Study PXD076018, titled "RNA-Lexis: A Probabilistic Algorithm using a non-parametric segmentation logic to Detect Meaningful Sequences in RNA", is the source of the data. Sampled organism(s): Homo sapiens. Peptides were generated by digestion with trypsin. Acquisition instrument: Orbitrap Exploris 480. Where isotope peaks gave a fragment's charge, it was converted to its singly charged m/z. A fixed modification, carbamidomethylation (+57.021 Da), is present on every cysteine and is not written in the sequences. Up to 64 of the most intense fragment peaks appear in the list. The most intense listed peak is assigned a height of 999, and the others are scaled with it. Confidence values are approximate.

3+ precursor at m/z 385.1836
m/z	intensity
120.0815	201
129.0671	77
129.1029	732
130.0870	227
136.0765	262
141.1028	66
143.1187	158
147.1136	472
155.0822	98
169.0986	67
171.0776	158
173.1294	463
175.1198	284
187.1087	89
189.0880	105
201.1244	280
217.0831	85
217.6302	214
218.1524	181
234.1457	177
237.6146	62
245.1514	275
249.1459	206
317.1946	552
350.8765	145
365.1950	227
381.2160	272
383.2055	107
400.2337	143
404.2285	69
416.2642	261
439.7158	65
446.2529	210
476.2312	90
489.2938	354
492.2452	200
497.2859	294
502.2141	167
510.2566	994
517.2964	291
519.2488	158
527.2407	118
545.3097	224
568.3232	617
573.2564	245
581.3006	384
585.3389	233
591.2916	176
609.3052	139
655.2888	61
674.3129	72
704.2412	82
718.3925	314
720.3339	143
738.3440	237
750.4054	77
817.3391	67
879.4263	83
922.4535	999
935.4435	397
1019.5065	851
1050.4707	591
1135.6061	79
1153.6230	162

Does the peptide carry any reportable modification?
Yes; deamidation on N1.

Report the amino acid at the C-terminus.
Lysine, written K.

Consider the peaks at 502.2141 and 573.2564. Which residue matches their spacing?
The gap is 71.0423, which matches alanine (A), residue mass 71.0371.

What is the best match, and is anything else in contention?
#1 N[Deamidated]KEEAAEYAK, probability 95%

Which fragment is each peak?
510.26 is y4+, 129.10 is y1-H2O+, 147.11 is y1+, 581.30 is y5+, 201.12 is y2-NH3+, 381.22 is y3+, 136.08 is imm. Y, 573.26 is b5+, 130.09 is y1-NH3+, 492.25 is y4-H2O+, 218.15 is y2+, 502.21 is b4+

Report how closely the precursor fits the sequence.
The computed m/z is 385.1839; the error is therefore -0.8 ppm.

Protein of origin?
Small ribosomal subunit protein eS6 (RPS6, P62753), residues 202 to 211.